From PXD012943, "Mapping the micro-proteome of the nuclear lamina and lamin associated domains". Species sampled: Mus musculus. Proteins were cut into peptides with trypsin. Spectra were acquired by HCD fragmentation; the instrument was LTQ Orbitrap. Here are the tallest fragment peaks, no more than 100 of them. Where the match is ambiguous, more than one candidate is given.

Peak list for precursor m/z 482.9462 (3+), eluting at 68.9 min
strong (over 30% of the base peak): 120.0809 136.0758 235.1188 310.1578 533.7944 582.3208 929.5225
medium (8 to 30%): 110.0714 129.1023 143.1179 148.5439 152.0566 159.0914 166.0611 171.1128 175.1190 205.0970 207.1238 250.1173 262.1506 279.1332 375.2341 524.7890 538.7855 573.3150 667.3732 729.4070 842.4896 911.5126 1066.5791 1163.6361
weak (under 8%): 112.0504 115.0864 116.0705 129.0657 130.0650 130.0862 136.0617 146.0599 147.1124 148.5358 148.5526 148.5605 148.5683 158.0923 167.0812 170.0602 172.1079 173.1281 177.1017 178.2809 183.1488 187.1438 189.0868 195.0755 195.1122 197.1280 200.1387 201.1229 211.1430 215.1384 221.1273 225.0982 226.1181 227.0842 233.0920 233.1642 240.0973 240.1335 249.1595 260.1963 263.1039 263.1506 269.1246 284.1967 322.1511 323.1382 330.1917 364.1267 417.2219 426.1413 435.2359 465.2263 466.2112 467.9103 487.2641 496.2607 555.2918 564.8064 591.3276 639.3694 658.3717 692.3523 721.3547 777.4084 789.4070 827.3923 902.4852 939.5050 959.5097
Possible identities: {"IGLPHSIK(+226.08)LSR": "probable"}
Precursor mass error: -0.6 ppm | Matched intensity: 56% | Cleavages seen: 10 of 10 | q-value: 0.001 | Taxon: Mus musculus | Observed mass: 1445.817 Da | Order not fixed by the main ion series: none
Fragment matches: 110.0714 (immonium H); 143.1179 (a2); 158.0923 (y1-NH3); 171.1128 (b2); 173.1281 (int. SI-CO); 175.1190 (y1); 183.1488 (int. LP-CO); 201.1229 (int. SI); 207.1238 (int. PH-CO); 211.1430 (int. LP); 225.0982 (int. HS); 235.1188 (int. PH); 262.1506 (y2); 284.1967 (b3); 322.1511 (int. PHS); 375.2341 (y3); 435.2359 (int. LPHS); 524.7890 (y7-H2O 2+); 533.7944 (y7 2+); 555.2918 (int. SIK(+226.08)); 573.3150 (y8-H2O 2+); 582.3208 (y8 2+); 658.3717 (y10-H2O 2+); 667.3732 (y10 2+); 692.3523 (int. HSIK(+226.08)); 729.4070 (y4); 789.4070 (int. PHSIK(+226.08)); 842.4896 (y5); 902.4852 (int. PHSIK(+226.08)L); 911.5126 (y6-H2O); 929.5225 (y6); 1066.5791 (y7); 1163.6361 (y8)